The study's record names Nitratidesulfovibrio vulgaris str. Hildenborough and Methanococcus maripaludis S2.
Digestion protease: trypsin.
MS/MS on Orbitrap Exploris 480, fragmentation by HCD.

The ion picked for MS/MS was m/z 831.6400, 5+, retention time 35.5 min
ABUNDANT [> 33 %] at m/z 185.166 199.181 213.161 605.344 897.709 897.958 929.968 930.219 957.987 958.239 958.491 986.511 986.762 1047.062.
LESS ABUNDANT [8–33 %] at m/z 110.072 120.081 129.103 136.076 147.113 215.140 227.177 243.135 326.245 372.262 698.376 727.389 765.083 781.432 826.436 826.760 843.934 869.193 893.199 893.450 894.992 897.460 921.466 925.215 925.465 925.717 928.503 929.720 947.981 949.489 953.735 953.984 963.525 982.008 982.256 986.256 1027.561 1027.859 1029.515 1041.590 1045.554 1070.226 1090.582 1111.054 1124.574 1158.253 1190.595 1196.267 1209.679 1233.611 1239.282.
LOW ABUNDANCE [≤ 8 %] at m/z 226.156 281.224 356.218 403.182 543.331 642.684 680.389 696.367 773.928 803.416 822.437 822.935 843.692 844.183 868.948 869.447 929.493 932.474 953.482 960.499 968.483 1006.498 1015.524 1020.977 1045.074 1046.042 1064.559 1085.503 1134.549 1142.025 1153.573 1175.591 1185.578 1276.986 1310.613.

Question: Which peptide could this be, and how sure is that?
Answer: VLILENTYQTTERDEFIYHELISHPALFTHGNPKK (0.99)

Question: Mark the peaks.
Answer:
147.113	y1
372.262	y3
543.331	y5
680.389	y6
781.432	y7
928.503	y8
1041.590	y9
1209.679	y11
605.344	y11++
773.928	y14++
894.992	y16++
963.525	y17++
642.684	y17+++
1070.226	y27+++
1124.574	y28+++
1158.253	y29+++
1196.267	y30+++
1239.282	y31+++
1276.986	y32+++
213.161	b2
326.245	b3
129.103	y1-H2O
929.493	b8-NH3
968.483	b16-NH3++
185.166	a2
356.218	internal ILE
110.072	immonium H
120.081	immonium F
136.076	immonium Y